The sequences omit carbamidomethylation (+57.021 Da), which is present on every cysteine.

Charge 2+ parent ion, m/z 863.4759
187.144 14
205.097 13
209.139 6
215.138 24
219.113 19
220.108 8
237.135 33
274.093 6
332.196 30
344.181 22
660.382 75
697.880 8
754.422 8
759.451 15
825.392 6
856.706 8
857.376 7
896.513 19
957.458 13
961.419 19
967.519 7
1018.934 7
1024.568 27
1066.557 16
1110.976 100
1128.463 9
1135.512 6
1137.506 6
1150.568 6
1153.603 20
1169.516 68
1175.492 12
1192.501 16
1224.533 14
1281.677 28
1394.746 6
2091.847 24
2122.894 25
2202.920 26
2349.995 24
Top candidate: FALLQEGAHVPLQFR - 99%
Modified residues: none; Molecular formula: C81H124N22O20; Calculated mass: 1724.9362 Da; Error: +0.6 ppm; Share of listed intensity explained: 34%; Bonds covered: 8 of 14; Observed mass: 1724.937 Da
Annotated peaks: {"y5": 660.382, "y6": 759.451, "y7": 896.513, "y9": 1024.568, "y10": 1153.603, "y11": 1281.677, "y12": 1394.746, "y12^2": 697.880, "y13^2": 754.422, "b2": 219.113, "b3": 332.196, "b10": 1066.557}

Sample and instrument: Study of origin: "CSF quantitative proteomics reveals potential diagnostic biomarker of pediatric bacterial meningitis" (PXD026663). The sample derives from Homo sapiens. Sample conditions: material: cerebrospinal fluid. The digestion used trypsin. MS instrument: Q Exactive. Peaks come from MaxQuant's processed lists, in which most multiply charged fragments are given as 1+.